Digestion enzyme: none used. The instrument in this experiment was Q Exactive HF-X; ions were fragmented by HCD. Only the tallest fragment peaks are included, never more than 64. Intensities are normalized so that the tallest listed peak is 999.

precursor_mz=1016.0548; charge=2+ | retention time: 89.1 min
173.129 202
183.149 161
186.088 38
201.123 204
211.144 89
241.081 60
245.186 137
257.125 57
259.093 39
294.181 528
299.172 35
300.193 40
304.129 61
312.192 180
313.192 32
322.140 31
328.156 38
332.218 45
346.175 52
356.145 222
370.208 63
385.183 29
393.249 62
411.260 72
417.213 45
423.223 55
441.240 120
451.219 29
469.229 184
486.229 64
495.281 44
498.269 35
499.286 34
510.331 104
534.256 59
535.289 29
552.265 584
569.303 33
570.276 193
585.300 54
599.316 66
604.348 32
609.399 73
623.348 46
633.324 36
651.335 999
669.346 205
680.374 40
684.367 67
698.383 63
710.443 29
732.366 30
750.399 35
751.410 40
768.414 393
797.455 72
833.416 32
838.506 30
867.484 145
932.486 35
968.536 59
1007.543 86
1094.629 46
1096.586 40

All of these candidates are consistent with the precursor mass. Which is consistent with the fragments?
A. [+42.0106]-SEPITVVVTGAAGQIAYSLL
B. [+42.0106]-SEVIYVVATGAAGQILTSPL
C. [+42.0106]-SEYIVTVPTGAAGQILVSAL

Selected: A, [+42.0106]-SEPITVVVTGAAGQIAYSLL. How many b and y ions match? 12 for A, 1 for B and 1 for C.

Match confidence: firm
Interpreted peaks:
173.129 → int(TV-CO)
183.149 → int(PI-CO)
186.088 → int(GQ)
201.123 → int(TV)
211.144 → int(PI)
241.081 → b2-H2O
245.186 → y2
257.125 → int(AGQ)
259.093 → b2
294.181 → int(PIT-H2O)
299.172 → int(GQI)
300.193 → int(TVV)
304.129 → int(AYS-H2O)
312.192 → int(PIT)
322.140 → int(AYS)
332.218 → y3
356.145 → b3
370.208 → int(AGQI)
411.260 → int(PITV)
451.219 → b4-H2O
469.229 → b4
495.281 → y4
510.331 → int(PITVV)
552.265 → b5-H2O
570.276 → b5
609.399 → int(PITVVV)
651.335 → b6-H2O
669.346 → b6
750.399 → b7-H2O
768.414 → b7
867.484 → b8
968.536 → b9
1007.543 → parent-NH3 2+
1096.586 → b11